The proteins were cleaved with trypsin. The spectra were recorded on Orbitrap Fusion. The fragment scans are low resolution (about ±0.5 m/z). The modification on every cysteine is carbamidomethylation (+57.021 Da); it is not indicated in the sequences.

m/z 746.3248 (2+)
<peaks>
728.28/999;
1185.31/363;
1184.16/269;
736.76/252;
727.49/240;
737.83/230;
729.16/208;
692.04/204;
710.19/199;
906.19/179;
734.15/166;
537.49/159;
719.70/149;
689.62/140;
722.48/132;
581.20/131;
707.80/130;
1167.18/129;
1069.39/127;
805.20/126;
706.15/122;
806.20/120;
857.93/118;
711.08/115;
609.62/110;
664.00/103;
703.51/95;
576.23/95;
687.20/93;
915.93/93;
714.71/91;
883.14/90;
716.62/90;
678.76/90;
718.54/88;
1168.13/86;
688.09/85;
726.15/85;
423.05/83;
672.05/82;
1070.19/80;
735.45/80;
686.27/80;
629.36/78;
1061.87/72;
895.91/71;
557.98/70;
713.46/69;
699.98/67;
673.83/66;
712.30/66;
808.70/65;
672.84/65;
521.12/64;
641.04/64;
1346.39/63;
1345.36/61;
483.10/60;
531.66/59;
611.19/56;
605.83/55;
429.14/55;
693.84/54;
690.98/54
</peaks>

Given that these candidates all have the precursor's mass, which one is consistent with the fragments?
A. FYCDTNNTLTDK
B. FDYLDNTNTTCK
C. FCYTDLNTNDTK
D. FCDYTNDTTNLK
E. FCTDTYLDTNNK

D, i.e. FCDYTNDTTNLK. The counts of b and y ions that match are 6 for A, 3 for B, 6 for C, 11 for D and 3 for E.

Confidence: confident, 99%
Matched peaks:
  423.05 b3
  557.98 a4
  576.23 y5
  687.20 b5
  690.98 y6
  805.20 y7
  906.19 y8
  915.93 b7
  1069.39 y9
  1184.16 y10
  1345.36 b11
  1346.39 b11 M+1